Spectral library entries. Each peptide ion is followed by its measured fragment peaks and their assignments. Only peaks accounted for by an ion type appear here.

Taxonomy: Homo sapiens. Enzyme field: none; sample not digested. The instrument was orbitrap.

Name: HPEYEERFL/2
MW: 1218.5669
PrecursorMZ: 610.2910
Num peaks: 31
120.081 11 imm F
132.102 3 y1
136.076 7 imm Y
199.108 15 PE-CO internal
217.110 2 b2-H2O
227.103 12 PE internal
235.120 26 b2
265.119 2 EY-CO internal
279.172 3 y2
293.114 4 EY internal
346.152 23 b3-H2O
390.168 3 PEY internal
418.246 3 y3-NH3
422.157 2 EYE internal
435.272 8 y3
462.206 3 b7-H2O++
519.210 3 PEYE internal
541.761 4 y8++
564.316 19 y4
578.259 3 YEER internal
638.259 3 b5-H2O
648.252 2 PEYEE internal
693.357 11 y5
804.354 8 PEYEER internal
856.423 58 y6
941.414 8 b7
967.451 10 y7-H2O
985.465 51 y7
1065.497 3 y8-NH3
1082.519 100 y8
1088.481 29 b8
ID confidence: 0.99

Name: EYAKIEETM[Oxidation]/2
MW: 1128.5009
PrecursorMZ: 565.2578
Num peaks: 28
136.076 40 imm Y
166.054 100 y1
200.140 26 AK internal
203.103 11 y2-CH4SO
231.098 5 ET internal
243.135 8 IE internal
249.091 13 y2-H2O
265.119 53 a2
267.102 35 y2
275.104 6 b2-H2O
293.118 8 b2
346.140 6 b3-H2O
372.177 5 IEE internal
378.134 6 y3-H2O
442.268 4 AKIE internal
474.236 6 b4-H2O
492.246 5 b4
500.274 4 KIEE internal
507.178 4 y4-H2O
587.320 31 b5-H2O
605.331 5 b5
716.365 13 b6-H2O
734.377 5 b6
766.367 6 y6
773.404 6 y7-CH4SO
819.394 5 y7-H2O
837.405 12 y7
845.408 5 b7-H2O
ID confidence: 0.99

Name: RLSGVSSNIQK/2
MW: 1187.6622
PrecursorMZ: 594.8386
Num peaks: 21
84.045 1 imm Q-NH3
84.081 3 imm K-NH3
86.097 5 imm L/I
101.071 2 imm Q
129.102 4 y1-H2O
130.086 2 y1-NH3
147.113 3 y1
257.160 2 b5++
258.145 4 y2-NH3
275.171 2 y2
513.313 2 b5
585.834 1 prec-H2O++
600.344 1 b6
687.378 1 b7
783.409 1 b8-H2O
801.420 15 b8
886.510 8 a9
914.504 10 b9
1014.567 1 a10
1042.562 8 b10
1188.668 100 prec
ID confidence: 0.99